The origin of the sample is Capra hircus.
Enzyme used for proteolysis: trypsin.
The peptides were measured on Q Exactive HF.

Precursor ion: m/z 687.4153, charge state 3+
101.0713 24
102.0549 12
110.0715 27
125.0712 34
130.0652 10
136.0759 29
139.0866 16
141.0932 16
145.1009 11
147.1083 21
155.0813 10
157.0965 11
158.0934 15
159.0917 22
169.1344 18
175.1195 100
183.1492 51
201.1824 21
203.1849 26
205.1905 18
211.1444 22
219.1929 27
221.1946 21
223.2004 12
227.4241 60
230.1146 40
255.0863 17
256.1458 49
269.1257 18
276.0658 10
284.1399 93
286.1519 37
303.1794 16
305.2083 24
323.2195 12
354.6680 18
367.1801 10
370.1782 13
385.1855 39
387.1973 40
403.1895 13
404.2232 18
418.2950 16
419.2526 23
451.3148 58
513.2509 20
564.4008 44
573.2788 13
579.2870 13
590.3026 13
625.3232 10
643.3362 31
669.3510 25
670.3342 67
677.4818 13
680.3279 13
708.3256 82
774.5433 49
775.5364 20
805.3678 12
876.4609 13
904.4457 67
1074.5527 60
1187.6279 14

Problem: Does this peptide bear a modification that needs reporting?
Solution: Yes, specifically an iTRAQ 8-plex tag on the N-terminus, carbamidomethylation on C2 and an iTRAQ 8-plex tag on K13.

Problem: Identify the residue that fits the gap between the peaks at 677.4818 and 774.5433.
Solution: The gap amounts to 97.0615; the matching residue is proline (P) at residue mass 97.0528.

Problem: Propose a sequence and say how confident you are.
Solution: (+304.21)-NC(+57.02)EPVIGLVPILK(+304.21) - 99%

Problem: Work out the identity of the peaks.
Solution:
y1: 451.3148
y2: 564.4008
y3: 677.4818
y4: 774.5433
b1: 419.2526
b2: 579.2870
b3: 708.3256
b4: 805.3678
b5: 904.4457
b7: 1074.5527
b8: 1187.6279
a3: 680.3279
immonium E: 102.0549

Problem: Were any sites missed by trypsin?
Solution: No site was missed.

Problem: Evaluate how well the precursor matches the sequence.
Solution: Since the calculated m/z is 687.4181, the error works out to -4.1 ppm.